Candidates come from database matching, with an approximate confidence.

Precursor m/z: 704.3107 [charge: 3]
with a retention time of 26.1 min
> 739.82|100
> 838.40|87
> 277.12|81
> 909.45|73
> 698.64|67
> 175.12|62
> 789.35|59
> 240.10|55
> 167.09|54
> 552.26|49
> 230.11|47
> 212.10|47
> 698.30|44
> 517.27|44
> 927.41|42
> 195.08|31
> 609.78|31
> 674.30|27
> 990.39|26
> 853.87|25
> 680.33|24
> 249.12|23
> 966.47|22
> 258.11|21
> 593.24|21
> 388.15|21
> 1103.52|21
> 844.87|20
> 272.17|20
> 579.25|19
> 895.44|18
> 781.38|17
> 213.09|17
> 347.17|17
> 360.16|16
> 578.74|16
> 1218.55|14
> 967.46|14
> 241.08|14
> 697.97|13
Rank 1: QEFEVMEDH(cam)AGTYGLGDR - 0.75
Fragment matches:
  175.12 y(1)+
  347.17 y(3)+
  517.27 y(5)+
  680.33 y(6)+
  781.38 y(7)+
  838.40 y(8)+
  909.45 y(9)+
  1103.52 y(10)+
  552.26 y(10)++
  1218.55 y(11)+
  609.78 y(11)++
  674.30 y(12)++
  739.82 y(13)++
  789.35 y(14)++
  853.87 y(15)++
  927.41 y(16)++
  258.11 b(2)+
  844.87 y(15)-H2O++
  240.10 b(2)-H2O+
  241.08 b(2)-NH3+
  388.15 b(3)-NH3+
  990.39 b(8)-H2O+
  230.11 a(2)+
  698.30 p-H2O+++
  249.12 int EF-CO
  277.12 int EF
  360.16 int EVM
  698.64 p-H2O+++ M+1

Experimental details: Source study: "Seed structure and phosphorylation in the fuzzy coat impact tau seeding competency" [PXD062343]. The origin of the sample is Homo sapiens. Sample details: treatment: GSK3 beta + SAPK4 (MAPK13) + CK1 delta kinases. Peptides were produced with trypsin as the protease. Fragmentation by HCD; spectra measured on Orbitrap Exploris 480.